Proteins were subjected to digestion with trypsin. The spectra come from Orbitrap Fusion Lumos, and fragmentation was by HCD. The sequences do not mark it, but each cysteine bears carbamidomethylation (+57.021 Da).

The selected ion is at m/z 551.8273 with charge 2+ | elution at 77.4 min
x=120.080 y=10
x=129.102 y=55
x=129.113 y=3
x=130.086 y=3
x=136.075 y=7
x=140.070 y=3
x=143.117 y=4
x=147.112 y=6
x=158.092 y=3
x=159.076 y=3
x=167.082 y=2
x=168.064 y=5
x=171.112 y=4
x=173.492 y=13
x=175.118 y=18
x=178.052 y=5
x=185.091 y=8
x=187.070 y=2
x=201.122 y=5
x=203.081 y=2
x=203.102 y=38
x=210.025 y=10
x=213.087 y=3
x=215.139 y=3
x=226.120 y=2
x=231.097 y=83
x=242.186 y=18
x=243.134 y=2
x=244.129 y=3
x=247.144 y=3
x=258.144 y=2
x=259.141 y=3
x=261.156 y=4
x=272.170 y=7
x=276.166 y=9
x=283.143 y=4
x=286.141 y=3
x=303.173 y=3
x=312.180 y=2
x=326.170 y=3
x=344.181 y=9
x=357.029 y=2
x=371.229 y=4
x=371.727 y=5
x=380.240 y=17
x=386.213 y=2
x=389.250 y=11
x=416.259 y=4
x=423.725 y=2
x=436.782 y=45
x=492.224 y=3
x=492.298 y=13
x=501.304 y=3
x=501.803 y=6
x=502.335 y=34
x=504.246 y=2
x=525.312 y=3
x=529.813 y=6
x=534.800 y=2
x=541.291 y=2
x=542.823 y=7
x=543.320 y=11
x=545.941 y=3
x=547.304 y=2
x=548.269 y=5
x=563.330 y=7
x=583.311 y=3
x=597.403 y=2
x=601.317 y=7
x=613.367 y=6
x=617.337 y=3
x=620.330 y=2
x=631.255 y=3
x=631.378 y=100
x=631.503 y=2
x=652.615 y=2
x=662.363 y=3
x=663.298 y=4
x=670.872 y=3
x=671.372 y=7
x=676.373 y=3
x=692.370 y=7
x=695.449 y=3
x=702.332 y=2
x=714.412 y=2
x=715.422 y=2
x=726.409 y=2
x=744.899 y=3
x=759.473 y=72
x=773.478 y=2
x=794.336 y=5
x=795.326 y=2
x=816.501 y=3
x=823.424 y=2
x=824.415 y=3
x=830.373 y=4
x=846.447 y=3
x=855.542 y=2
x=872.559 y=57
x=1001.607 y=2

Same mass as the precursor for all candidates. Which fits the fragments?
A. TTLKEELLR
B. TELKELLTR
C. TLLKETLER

(B)
How many b and y ions match? 4 for A, 15 for B and 4 for C.

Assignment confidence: high
Assignments: {"631.378": "y5", "231.097": "b2", "759.473": "y6", "872.559": "y7", "436.782": "y7++", "203.102": "a2", "502.335": "y4", "242.186": "LK internal", "175.118": "y1", "380.240": "y6++", "492.298": "y8-H2O++", "389.250": "y3", "543.320": "precursor-NH3++", "344.181": "b3", "276.166": "y2", "601.317": "b5", "542.823": "precursor-H2O++", "613.367": "y5-H2O", "371.727": "y6-NH3++", "371.229": "ELK internal", "583.311": "b5-H2O", "215.139": "LT internal", "501.304": "y8++", "213.087": "b2-H2O", "158.092": "y1-NH3", "259.141": "y2-NH3", "129.113": "imm(R)", "326.170": "b3-H2O", "243.134": "EL internal", "1001.607": "y8", "714.412": "b6", "258.144": "KE internal"}